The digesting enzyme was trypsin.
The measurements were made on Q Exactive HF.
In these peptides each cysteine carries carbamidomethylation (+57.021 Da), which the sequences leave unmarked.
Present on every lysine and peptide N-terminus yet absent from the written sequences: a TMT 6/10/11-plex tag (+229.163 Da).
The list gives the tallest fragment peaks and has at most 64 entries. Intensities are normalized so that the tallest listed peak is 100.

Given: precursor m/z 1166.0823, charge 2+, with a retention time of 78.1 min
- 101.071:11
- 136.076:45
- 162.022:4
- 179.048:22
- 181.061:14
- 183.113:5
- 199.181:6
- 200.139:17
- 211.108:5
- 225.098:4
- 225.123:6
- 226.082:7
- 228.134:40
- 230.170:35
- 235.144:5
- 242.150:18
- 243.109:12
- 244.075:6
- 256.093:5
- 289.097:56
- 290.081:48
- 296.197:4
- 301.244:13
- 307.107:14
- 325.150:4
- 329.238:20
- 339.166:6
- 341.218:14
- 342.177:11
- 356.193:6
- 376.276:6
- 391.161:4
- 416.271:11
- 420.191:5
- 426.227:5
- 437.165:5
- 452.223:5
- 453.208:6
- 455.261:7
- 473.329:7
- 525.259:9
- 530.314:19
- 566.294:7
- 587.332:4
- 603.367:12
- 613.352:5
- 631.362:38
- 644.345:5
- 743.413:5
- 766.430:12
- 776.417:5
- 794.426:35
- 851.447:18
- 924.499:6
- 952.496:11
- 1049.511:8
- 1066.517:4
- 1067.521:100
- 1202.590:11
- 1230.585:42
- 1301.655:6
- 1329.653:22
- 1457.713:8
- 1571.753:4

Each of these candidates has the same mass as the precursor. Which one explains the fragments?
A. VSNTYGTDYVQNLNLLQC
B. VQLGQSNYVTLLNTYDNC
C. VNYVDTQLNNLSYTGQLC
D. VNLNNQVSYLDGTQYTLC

Answer: A

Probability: 0.99
Peak identities:
101.071,imm(Q)
136.076,imm(Y)
179.048,y1
200.139,internal VQ-CO
228.134,internal VQ
230.170,intact tag
242.150,internal LQ
243.109,internal QN
289.097,y2-H2O
290.081,y2-NH3
301.244,a1
307.107,y2
329.238,b1
341.218,internal LNL
342.177,internal VQN
356.193,internal QNL
416.271,b2
420.191,y3
437.165,internal YGTD
455.261,internal VQNL
530.314,b3
603.367,a4
613.352,b4-H2O
631.362,b4
766.430,a5
776.417,b5-H2O
794.426,b5
851.447,b6
924.499,a7
952.496,b7
1049.511,b8-H2O
1067.521,b8
1202.590,a9
1230.585,b9
1301.655,a10
1329.653,b10
1457.713,b11
1571.753,b12